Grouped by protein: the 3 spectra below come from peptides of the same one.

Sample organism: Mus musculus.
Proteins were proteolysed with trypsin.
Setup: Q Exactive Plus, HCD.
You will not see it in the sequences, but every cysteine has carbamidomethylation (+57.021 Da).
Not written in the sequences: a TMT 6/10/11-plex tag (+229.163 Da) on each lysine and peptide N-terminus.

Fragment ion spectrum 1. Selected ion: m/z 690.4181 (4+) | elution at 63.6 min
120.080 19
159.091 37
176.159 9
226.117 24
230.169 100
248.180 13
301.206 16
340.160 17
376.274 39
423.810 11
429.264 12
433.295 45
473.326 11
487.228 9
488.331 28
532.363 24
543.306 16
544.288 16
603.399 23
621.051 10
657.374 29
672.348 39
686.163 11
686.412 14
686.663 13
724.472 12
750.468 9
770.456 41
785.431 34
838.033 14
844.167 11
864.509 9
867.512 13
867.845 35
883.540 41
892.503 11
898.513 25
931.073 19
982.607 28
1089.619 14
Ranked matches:
- AQNELIWNIKDELKK - very high
Peak annotations:
159.091 → imm. W
230.169 → tag ion
301.206 → b1
376.274 → y1
423.810 → y3++
429.264 → b2
488.331 → y4++
543.306 → b3
621.051 → y9+++
672.348 → b4
686.163 → parent-NH3++++
686.412 → parent-NH3++++ isotope
686.663 → parent-NH3++++ 2nd isotope
724.472 → y6++
785.431 → b5
838.033 → y8++
892.503 → b11++
898.513 → b6
931.073 → y9++

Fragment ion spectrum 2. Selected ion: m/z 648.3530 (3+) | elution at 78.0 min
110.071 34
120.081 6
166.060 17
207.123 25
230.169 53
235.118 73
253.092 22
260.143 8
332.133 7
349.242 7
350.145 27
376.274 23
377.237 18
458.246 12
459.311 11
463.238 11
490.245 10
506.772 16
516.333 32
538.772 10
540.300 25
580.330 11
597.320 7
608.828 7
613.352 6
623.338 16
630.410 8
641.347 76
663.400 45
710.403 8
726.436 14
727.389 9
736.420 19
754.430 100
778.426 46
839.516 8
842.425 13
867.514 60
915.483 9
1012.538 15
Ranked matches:
- FYTLIPHDFGM[+15.9949]K - very high
Peak annotations:
110.071 → imm. H
120.081 → imm. F
207.123 → int PH-CO
230.169 → tag ion
235.118 → int PH
253.092 → int HD
349.242 → a1
350.145 → int PHD
376.274 → y1
377.237 → b1
458.246 → y6-CH4SO++
459.311 → y2-CH4SO
490.245 → y6++
506.772 → y7-CH4SO++
516.333 → y3-CH4SO
538.772 → y7++
540.300 → b2
580.330 → y3
608.828 → b8++
613.352 → a3
623.338 → b3-H2O
641.347 → b3
663.400 → y4-CH4SO
726.436 → a4
736.420 → b4-H2O
754.430 → b4
778.426 → y5-CH4SO
839.516 → a5
842.425 → y5
867.514 → b5
915.483 → y6-CH4SO
1012.538 → y7-CH4SO

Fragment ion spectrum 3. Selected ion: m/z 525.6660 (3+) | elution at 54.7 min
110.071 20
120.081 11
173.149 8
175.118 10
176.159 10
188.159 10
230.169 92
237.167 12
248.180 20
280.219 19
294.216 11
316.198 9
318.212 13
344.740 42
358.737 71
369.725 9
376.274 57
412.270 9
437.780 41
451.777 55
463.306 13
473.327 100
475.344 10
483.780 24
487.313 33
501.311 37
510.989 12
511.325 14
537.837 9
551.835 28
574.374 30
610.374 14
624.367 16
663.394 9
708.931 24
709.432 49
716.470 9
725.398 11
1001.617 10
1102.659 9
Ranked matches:
- KEWVTPK - very high
Peak annotations:
230.169 → tag ion
237.167 → y2++
294.216 → b1++
358.737 → b2++
376.274 → y1
451.777 → b3++
473.327 → y2
501.311 → b4++
551.835 → b5++
574.374 → y3
716.470 → b2
1001.617 → b4
1102.659 → b5

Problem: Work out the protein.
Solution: Poly [ADP-ribose] polymerase 1 (Parp1, P11103).

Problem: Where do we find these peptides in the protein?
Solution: AQNELIWNIKDELKK (240-254), KEWVTPK (331-337), FYTLIPHDFGMK (735-746).

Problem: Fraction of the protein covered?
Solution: Residues covered: 34; residues in the protein: 1013; coverage: 3%.